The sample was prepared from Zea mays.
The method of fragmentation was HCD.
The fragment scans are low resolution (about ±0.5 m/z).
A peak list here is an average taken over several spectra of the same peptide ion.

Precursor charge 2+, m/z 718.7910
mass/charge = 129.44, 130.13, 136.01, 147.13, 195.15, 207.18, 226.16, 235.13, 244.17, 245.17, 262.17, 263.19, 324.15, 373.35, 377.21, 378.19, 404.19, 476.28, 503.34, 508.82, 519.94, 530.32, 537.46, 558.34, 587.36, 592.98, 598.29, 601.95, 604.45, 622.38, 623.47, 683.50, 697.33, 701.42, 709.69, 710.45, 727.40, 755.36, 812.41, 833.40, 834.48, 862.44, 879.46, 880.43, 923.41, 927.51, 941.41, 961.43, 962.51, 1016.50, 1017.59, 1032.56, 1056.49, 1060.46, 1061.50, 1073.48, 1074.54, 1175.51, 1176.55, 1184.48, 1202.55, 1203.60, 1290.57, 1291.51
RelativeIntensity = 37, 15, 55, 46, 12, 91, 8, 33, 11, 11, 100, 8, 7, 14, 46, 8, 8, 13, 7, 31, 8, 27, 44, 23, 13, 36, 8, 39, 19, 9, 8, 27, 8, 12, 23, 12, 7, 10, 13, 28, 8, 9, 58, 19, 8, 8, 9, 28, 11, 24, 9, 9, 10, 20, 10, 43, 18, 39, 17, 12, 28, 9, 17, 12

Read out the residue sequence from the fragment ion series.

The uncharged mass of the precursor at m/z 718.7910 (2+) is 1435.567 Da.

y series, read from the C-terminus, beginning at water plus a proton (19.018):
y1 147.13: +128.11 = K/Q
y2 262.17: +115.04 = D
y3 377.21: +115.04 = D
y4 476.28: +99.07 = V
y5 604.45: +128.17 = K/Q
y7 879.46: +275.01 = maybe F + K/Q, or K/Q + M(+15.99); order not shown
y8 1016.50: +137.04 = H
y9 1073.48: +56.98 = G
y10 1202.55: +129.07 = E
Gap between the last y ion and the whole peptide (MH+): 234.02 = an open gap

b series from the N-terminal end, starting value H+ (1.007):
b(n) 235.13: +234.12 = an open gap
b(n) 558.34: +323.21 = maybe H + W; order not shown
b(n) 833.40: +275.06 = maybe F + K/Q, or K/Q + M(+15.99); order not shown
b(n) 961.43: +128.03 = K/Q
b(n) 1060.46: +99.03 = V
b(n) 1175.51: +115.05 = D
b(n) 1290.57: +115.06 = D
(MH+ - H2O) less the final b ion: 127.99 = K/Q

Reading, N- to C-terminus: [gap 234.12]EGH[gap 275.06](K/Q)VDD(K/Q) (unresolved stretches are given as masses).

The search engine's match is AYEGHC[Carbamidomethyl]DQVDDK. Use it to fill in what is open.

234.12: AY, 234.100 by calculation
275.06: C[Carbamidomethyl]D, 275.058 by calculation
Its calculated mass is 1435.567 Da, and the precursor gives 1435.567.

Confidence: near certain
Marked peaks: 130.13 y1-NH3+ | 136.01 Imm-Y | 147.13 y1+ | 207.18 a2+ | 235.13 b2+ | 244.17 y2-H2O+ | 262.17 y2+ | 377.21 y3+ | 378.19 y3+ iso1 | 476.28 y4+ | 508.82 y8++ | 530.32 a5+ | 537.46 y9++ | 558.34 b5+ | 587.36 y5-NH3+ | 592.98 y10-H2O++ | 601.95 y10++ | 604.45 y5+ | 683.50 y11++ | 701.42 y6-H2O+ | 709.69 p-H2O++ | 833.40 b7+ | 834.48 b7+ iso1 | 862.44 y7-NH3+ | 879.46 y7+ | 880.43 y7+ iso1 | 961.43 b8+ | 962.51 b8+ iso1 | 1016.50 y8+ | 1017.59 y8+ iso1 | 1056.49 y9-NH3+ | 1060.46 b9+ | 1061.50 b9+ iso1 | 1073.48 y9+ | 1074.54 y9+ iso1 | 1175.51 b10+ | 1176.55 b10+ iso1 | 1202.55 y10+ | 1203.60 y10+ iso1 | 1290.57 b11+ | 1291.51 b11+ iso1